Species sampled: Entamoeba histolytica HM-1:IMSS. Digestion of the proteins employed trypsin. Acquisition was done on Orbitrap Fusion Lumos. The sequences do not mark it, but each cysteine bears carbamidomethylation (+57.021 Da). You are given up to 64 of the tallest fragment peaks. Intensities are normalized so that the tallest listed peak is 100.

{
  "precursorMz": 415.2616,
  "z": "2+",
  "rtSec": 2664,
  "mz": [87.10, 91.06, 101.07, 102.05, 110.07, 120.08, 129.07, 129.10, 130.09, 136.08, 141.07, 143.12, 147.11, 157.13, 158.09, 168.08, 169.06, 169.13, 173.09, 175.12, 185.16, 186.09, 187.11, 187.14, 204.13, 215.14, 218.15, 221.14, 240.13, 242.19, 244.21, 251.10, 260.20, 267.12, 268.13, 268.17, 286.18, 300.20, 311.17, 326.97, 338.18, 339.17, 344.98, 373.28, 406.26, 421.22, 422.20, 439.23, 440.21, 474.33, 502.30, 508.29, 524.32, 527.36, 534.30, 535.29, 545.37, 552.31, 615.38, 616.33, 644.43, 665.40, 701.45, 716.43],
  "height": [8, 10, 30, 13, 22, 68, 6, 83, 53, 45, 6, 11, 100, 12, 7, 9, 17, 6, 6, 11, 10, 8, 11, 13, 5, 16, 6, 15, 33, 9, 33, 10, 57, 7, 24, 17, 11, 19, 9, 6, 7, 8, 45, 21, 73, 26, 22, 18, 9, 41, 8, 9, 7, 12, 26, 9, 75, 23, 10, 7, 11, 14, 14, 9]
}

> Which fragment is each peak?
  147.11 y1 +K
  260.20 y2 +L
  373.28 y3 +I
  474.33 y4 +T
  545.37 y5 +A
  644.43 y6 +V
  701.45 y7 +G
  186.09 b2 +QG
  129.10 y1-H2O
  130.09 y1-NH3
  242.19 y2-H2O
  527.36 y5-H2O
  168.08 b2-H2O
  169.06 b2-NH3
  268.13 b3-NH3
  338.18 b4-H2O
  339.17 b4-NH3
  439.23 b5-H2O
  440.21 b5-NH3
  552.31 b6-H2O
  665.40 b7-H2O
  101.07 a1
  158.09 a2
  406.26 parent-H2O 2+
  173.09 AT internal
  187.14 TI-CO internal
  215.14 TI internal
  268.17 ATI-H2O internal
  286.18 ATI internal

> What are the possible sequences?
QGVATILK [very high, 99%]

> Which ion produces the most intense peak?
The ion at m/z 147.11 is y1, corresponding to the last residue (K), charge 1+.

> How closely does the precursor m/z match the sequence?
Theory gives m/z 415.2607; the error is then +2.1 ppm.

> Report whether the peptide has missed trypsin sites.
Zero.